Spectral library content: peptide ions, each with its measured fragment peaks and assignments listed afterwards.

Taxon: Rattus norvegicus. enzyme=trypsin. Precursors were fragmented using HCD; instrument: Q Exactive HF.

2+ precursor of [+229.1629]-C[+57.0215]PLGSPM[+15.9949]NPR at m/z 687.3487
m/z:655.350 rel_int:100 label:precursor-CH4SO(2+)
m/z:390.201 rel_int:23 label:b1
m/z:920.496 rel_int:17 label:y9-CH4SO
m/z:248.181 rel_int:14
m/z:230.171 rel_int:11 label:intact tag
m/z:984.503 rel_int:11 label:y9
m/z:362.206 rel_int:9 label:a1
m/z:619.838 rel_int:9
m/z:674.372 rel_int:8
m/z:255.145 rel_int:7 label:y2-NH3
m/z:744.398 rel_int:6 label:b5
m/z:654.854 rel_int:5
m/z:110.072 rel_int:5
m/z:598.341 rel_int:4
m/z:473.331 rel_int:4
m/z:1153.554 rel_int:4
m/z:272.171 rel_int:4 label:y2
m/z:1152.568 rel_int:4
m/z:175.120 rel_int:3 label:y1
m/z:605.843 rel_int:3
m/z:1154.581 rel_int:3
m/z:600.340 rel_int:3 label:b3
m/z:1217.576 rel_int:3
m/z:1038.531 rel_int:3 label:b8-CH4SO
m/z:710.357 rel_int:2 label:y7-CH4SO
m/z:1080.528 rel_int:2
m/z:679.839 rel_int:2
m/z:1216.571 rel_int:2
m/z:678.344 rel_int:2 label:precursor-H2O(2+)
m/z:716.398 rel_int:2 label:a5
m/z:1238.676 rel_int:2
m/z:620.326 rel_int:2
m/z:555.319 rel_int:2
m/z:1219.597 rel_int:2
m/z:107.967 rel_int:2
m/z:176.160 rel_int:2
m/z:633.847 rel_int:2
m/z:646.843 rel_int:2
m/z:138.055 rel_int:2
m/z:774.359 rel_int:2 label:y7
m/z:1151.566 rel_int:1
m/z:538.273 rel_int:1
m/z:566.311 rel_int:1
m/z:304.286 rel_int:1
m/z:673.875 rel_int:1
m/z:572.341 rel_int:1 label:a3
m/z:1102.518 rel_int:1 label:b8
m/z:369.187 rel_int:1 label:y3-NH3
m/z:823.435 rel_int:1 label:b6-H2O
m/z:270.156 rel_int:1
m/z:112.087 rel_int:1 label:R-NH3 immonium
m/z:692.754 rel_int:1
m/z:634.334 rel_int:1
m/z:540.291 rel_int:1
m/z:389.198 rel_int:1
m/z:352.261 rel_int:1
m/z:244.155 rel_int:1
m/z:988.466 rel_int:1 label:b7
Conf.: 99%

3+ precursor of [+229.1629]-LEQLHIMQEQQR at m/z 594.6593
m/z:110.072 rel_int:100 label:H immonium
m/z:230.171 rel_int:51 label:intact tag
m/z:1030.589 rel_int:46
m/z:713.440 rel_int:40 label:b4
m/z:819.379 rel_int:40 label:y6
m/z:369.713 rel_int:37
m/z:425.754 rel_int:36 label:b5(2+)
m/z:585.849 rel_int:34
m/z:175.119 rel_int:33 label:y1
m/z:369.212 rel_int:30
m/z:673.444 rel_int:28
m/z:932.468 rel_int:27 label:y7
m/z:217.383 rel_int:27
m/z:831.438 rel_int:26
m/z:600.355 rel_int:25 label:b3
m/z:344.213 rel_int:25
m/z:745.436 rel_int:25
m/z:1033.597 rel_int:24
m/z:699.446 rel_int:23
m/z:376.276 rel_int:23
m/z:1029.581 rel_int:23
m/z:363.694 rel_int:21
m/z:443.284 rel_int:20
m/z:589.319 rel_int:20
m/z:737.411 rel_int:20
m/z:958.551 rel_int:19
m/z:812.536 rel_int:18
m/z:585.356 rel_int:18
m/z:844.515 rel_int:18
m/z:744.425 rel_int:17
m/z:738.424 rel_int:17
m/z:820.368 rel_int:17
m/z:216.760 rel_int:17
m/z:248.181 rel_int:16
m/z:726.382 rel_int:16
m/z:217.359 rel_int:15
m/z:305.192 rel_int:15
m/z:688.336 rel_int:15 label:y5
m/z:830.434 rel_int:15
m/z:557.370 rel_int:13
m/z:245.125 rel_int:13
m/z:628.405 rel_int:13
m/z:412.258 rel_int:12
m/z:101.071 rel_int:12 label:Q immonium
m/z:627.402 rel_int:12
m/z:892.423 rel_int:11
m/z:616.351 rel_int:11
m/z:367.230 rel_int:11
m/z:272.171 rel_int:11
m/z:411.756 rel_int:11
m/z:851.504 rel_int:11
m/z:931.517 rel_int:11
m/z:486.305 rel_int:10
m/z:480.314 rel_int:10
m/z:596.357 rel_int:10
m/z:698.434 rel_int:10
m/z:930.505 rel_int:10
m/z:556.365 rel_int:10
m/z:615.347 rel_int:10
m/z:850.495 rel_int:9 label:b5
m/z:415.290 rel_int:9
m/z:304.303 rel_int:9
m/z:112.087 rel_int:9 label:R-NH3 immonium
m/z:483.260 rel_int:9
Conf.: 99%

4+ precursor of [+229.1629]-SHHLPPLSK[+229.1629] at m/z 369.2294
m/z:463.309 rel_int:100 label:y2
m/z:352.706 rel_int:100 label:b4(2+)
m/z:420.261 rel_int:72
m/z:110.072 rel_int:63 label:H immonium
m/z:296.164 rel_int:59 label:b3(2+)
m/z:376.276 rel_int:46 label:y1
m/z:401.232 rel_int:42 label:b5(2+)
m/z:230.171 rel_int:38 label:intact tag
m/z:120.081 rel_int:37
m/z:454.262 rel_int:31 label:b2
m/z:175.119 rel_int:30
m/z:280.510 rel_int:27
m/z:591.322 rel_int:19 label:b3
m/z:166.086 rel_int:18
m/z:338.709 rel_int:18
m/z:248.181 rel_int:17
m/z:329.239 rel_int:12
m/z:184.118 rel_int:12
m/z:704.407 rel_int:11 label:b4
m/z:170.121 rel_int:11
m/z:159.092 rel_int:10
m/z:639.324 rel_int:10
m/z:466.298 rel_int:10
m/z:282.166 rel_int:9
m/z:362.747 rel_int:8
m/z:473.292 rel_int:8
m/z:304.198 rel_int:7
m/z:469.796 rel_int:7
m/z:367.230 rel_int:7
m/z:348.568 rel_int:6
m/z:195.087 rel_int:6
m/z:219.656 rel_int:6
m/z:471.292 rel_int:6
m/z:334.163 rel_int:6
m/z:217.149 rel_int:6
m/z:453.246 rel_int:6
m/z:258.493 rel_int:6
m/z:558.384 rel_int:6 label:y3-H2O
m/z:218.474 rel_int:5
m/z:354.174 rel_int:5
m/z:426.262 rel_int:5
m/z:343.699 rel_int:5 label:b4-H2O(2+)
m/z:308.194 rel_int:5
m/z:136.075 rel_int:5
m/z:333.186 rel_int:5
m/z:462.300 rel_int:4
m/z:167.117 rel_int:4
m/z:217.129 rel_int:4
m/z:655.425 rel_int:4
m/z:705.395 rel_int:4
m/z:158.092 rel_int:4
m/z:576.385 rel_int:4
m/z:445.291 rel_int:4
m/z:157.125 rel_int:4
m/z:167.055 rel_int:4
m/z:280.200 rel_int:4
m/z:470.292 rel_int:4
m/z:329.700 rel_int:4
m/z:217.170 rel_int:4
m/z:301.242 rel_int:4
m/z:682.382 rel_int:4
m/z:352.167 rel_int:3
m/z:379.232 rel_int:3
m/z:343.252 rel_int:3
Conf.: 98%

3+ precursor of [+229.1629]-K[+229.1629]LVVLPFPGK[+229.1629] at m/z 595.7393
m/z:530.351 rel_int:100 label:y3
m/z:506.371 rel_int:67 label:b5(2+)
m/z:449.829 rel_int:65 label:b4(2+)
m/z:774.473 rel_int:52 label:y5
m/z:400.294 rel_int:44 label:b3(2+)
m/z:376.276 rel_int:19 label:y1
m/z:217.134 rel_int:18 label:int. PF-CO
m/z:1011.737 rel_int:17 label:b5
m/z:265.679 rel_int:16 label:y3(2+)
m/z:898.652 rel_int:16 label:b4
m/z:677.420 rel_int:15 label:y4
m/z:230.171 rel_int:12 label:intact tag
m/z:350.761 rel_int:12 label:b2(2+)
m/z:245.129 rel_int:11 label:int. PF
m/z:433.298 rel_int:11 label:y2
m/z:386.298 rel_int:11
m/z:492.373 rel_int:11
m/z:449.331 rel_int:10
m/z:435.833 rel_int:10
m/z:799.584 rel_int:9 label:b3
m/z:628.432 rel_int:9 label:b7(2+)
m/z:887.560 rel_int:7 label:y6
m/z:505.869 rel_int:7
m/z:120.081 rel_int:6 label:F immonium
m/z:110.072 rel_int:6
m/z:554.899 rel_int:5 label:b6(2+)
m/z:815.548 rel_int:5
m/z:399.794 rel_int:5
m/z:814.543 rel_int:5
m/z:700.517 rel_int:4 label:b2
m/z:529.348 rel_int:4
m/z:336.764 rel_int:4
m/z:986.633 rel_int:4 label:y7
m/z:473.329 rel_int:4
m/z:304.302 rel_int:4
m/z:136.076 rel_int:3
m/z:489.359 rel_int:3
m/z:614.437 rel_int:3
m/z:339.214 rel_int:3 label:y4(2+)
m/z:484.378 rel_int:3
m/z:294.219 rel_int:3 label:b1(2+)
m/z:587.430 rel_int:3 label:b1
m/z:248.182 rel_int:3
m/z:1255.848 rel_int:3 label:b7
m/z:175.120 rel_int:2
m/z:773.465 rel_int:2
m/z:387.743 rel_int:2 label:y5(2+)
m/z:102.055 rel_int:2
m/z:211.144 rel_int:2 label:int. LP
m/z:814.039 rel_int:2
m/z:530.257 rel_int:2
m/z:372.225 rel_int:2
m/z:870.660 rel_int:2 label:a4
m/z:562.378 rel_int:2
m/z:723.456 rel_int:2
m/z:373.223 rel_int:2
m/z:691.869 rel_int:2
m/z:532.905 rel_int:2
m/z:159.092 rel_int:1
m/z:939.537 rel_int:1
m/z:560.399 rel_int:1
m/z:257.172 rel_int:1
m/z:855.612 rel_int:1
m/z:433.357 rel_int:1
Conf.: 99%

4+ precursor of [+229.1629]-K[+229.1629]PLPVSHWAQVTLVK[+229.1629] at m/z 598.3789
m/z:557.341 rel_int:100
m/z:136.076 rel_int:97
m/z:110.072 rel_int:82 label:H immonium
m/z:428.263 rel_int:75
m/z:819.462 rel_int:73
m/z:230.171 rel_int:64 label:intact tag
m/z:376.276 rel_int:60 label:y1
m/z:574.320 rel_int:54
m/z:543.288 rel_int:48
m/z:791.926 rel_int:47
m/z:175.119 rel_int:44
m/z:120.081 rel_int:37
m/z:818.968 rel_int:37
m/z:622.288 rel_int:36
m/z:772.402 rel_int:36
m/z:687.403 rel_int:35
m/z:475.344 rel_int:35 label:y2
m/z:689.482 rel_int:32 label:y4
m/z:159.092 rel_int:31 label:W immonium
m/z:831.461 rel_int:29
m/z:801.407 rel_int:28
m/z:735.377 rel_int:27
m/z:818.472 rel_int:25
m/z:609.393 rel_int:25 label:b7(2+)
m/z:791.461 rel_int:23
m/z:672.373 rel_int:23
m/z:217.889 rel_int:22
m/z:248.182 rel_int:22
m/z:534.994 rel_int:21 label:b10(3+)
m/z:361.216 rel_int:21
m/z:540.865 rel_int:20 label:b6(2+)
m/z:217.862 rel_int:20
m/z:856.449 rel_int:18
m/z:587.283 rel_int:18
m/z:193.097 rel_int:18
m/z:492.307 rel_int:17 label:b9(3+)
m/z:774.434 rel_int:17
m/z:388.239 rel_int:16
m/z:773.421 rel_int:16
m/z:396.196 rel_int:15
m/z:1108.538 rel_int:15
m/z:963.485 rel_int:14
m/z:102.055 rel_int:14
m/z:340.679 rel_int:14
m/z:848.468 rel_int:14
m/z:835.396 rel_int:13
m/z:906.440 rel_int:13
m/z:405.199 rel_int:13
m/z:828.924 rel_int:13
m/z:781.945 rel_int:13
m/z:1021.490 rel_int:12
m/z:546.324 rel_int:12
m/z:560.362 rel_int:12
m/z:511.321 rel_int:12
m/z:680.349 rel_int:12
m/z:521.241 rel_int:12
m/z:588.430 rel_int:11 label:y3
m/z:490.321 rel_int:11
m/z:594.298 rel_int:10
m/z:592.346 rel_int:10
m/z:660.878 rel_int:10
m/z:610.380 rel_int:10
m/z:454.279 rel_int:10
m/z:510.823 rel_int:10
Conf.: 98%